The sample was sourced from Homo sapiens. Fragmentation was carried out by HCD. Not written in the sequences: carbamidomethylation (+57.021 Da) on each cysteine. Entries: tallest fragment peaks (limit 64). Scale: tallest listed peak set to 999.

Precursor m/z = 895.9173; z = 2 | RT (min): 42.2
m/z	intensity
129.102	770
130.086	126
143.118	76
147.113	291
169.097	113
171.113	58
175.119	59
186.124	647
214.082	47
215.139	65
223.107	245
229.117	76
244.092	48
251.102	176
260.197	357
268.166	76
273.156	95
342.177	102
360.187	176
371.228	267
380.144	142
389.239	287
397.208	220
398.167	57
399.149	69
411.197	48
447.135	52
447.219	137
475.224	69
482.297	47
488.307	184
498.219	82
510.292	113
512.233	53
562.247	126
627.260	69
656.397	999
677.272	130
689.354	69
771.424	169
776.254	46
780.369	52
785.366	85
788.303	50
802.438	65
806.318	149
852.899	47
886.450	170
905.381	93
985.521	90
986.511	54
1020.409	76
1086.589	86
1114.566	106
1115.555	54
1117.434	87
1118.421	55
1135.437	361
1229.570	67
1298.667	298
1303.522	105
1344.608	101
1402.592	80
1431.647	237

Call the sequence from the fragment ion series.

The neutral mass of the precursor (m/z 895.9173, 2+) is 1789.820 Da.

From the C-terminus, the y series, with water plus one proton (19.018) as its origin:
y1 147.113: +128.095 = K
y2 260.197: +113.084 = L/I
y3 389.239: +129.042 = E
y4 488.307: +99.068 = V
y6 656.397: +168.090 = maybe A + P; order not shown
y7 771.424: +115.027 = D
y8 886.450: +115.026 = D
y9 985.521: +99.071 = V
y10 1114.566: +129.045 = E
y12 1344.608: +230.042 = a gap consistent with D + D
y13 1431.647: +87.039 = S
Gap from the last y ion to MH+: 359.18 = a gap (residues unknown)

b fragments, read from the N-terminus, starting with one proton (1.007):
b 360.187: +359.180 = a gap (residues unknown)
b 447.219: +87.032 = S
b 562.247: +115.028 = D
b 677.272: +115.025 = D
b 806.318: +129.046 = E
b 905.381: +99.063 = V
b 1020.409: +115.028 = D
b 1135.437: +115.028 = D
b 1303.522: +168.085 = maybe A + P; order not shown
b 1402.592: +99.070 = V
From the end of the b ladder to the whole peptide (MH+, less water): 370.22 = a gap (residues unknown)

Combined: <359.180>SDDEVDD<168.085>VELK. These steps give only the mass of each gap. L = Leu or Ile.

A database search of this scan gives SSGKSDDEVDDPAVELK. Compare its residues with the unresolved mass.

359.180 = SSGK (calculated 359.180)
168.085 = PA (calculated 168.090)
Its calculated mass is 1789.822 Da, and the precursor gives 1789.820.

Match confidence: very high, 99%
Explained peaks: 656.397 y6, 129.102 y1-H2O, 186.124 int GK, 1135.437 b11, 260.197 y2, 147.113 y1, 389.239 y3, 371.228 y3-H2O, 1431.647 y13, 397.208 int PAVE, 488.307 y4, 360.187 b4, 886.450 y8, 771.424 y7, 806.318 b8, 447.219 b5, 677.272 b7, 562.247 b6, 130.086 y1-NH3, 510.292 int PAVEL, 169.097 int PA, 1114.566 y10, 1303.522 b13, 342.177 b4-H2O, 1344.608 y12, 273.156 int SGK, 905.381 b9, 985.521 y9, 1117.434 b11-H2O, 1402.592 b14, 229.117 int EV, 143.118 int AV-CO, 268.166 int PAV, 1020.409 b10, 399.149 int DDPA, 171.113 int AV, 447.135 int SDDE, 780.369 y14^2, 788.303 b8-H2O, 214.082 b3-H2O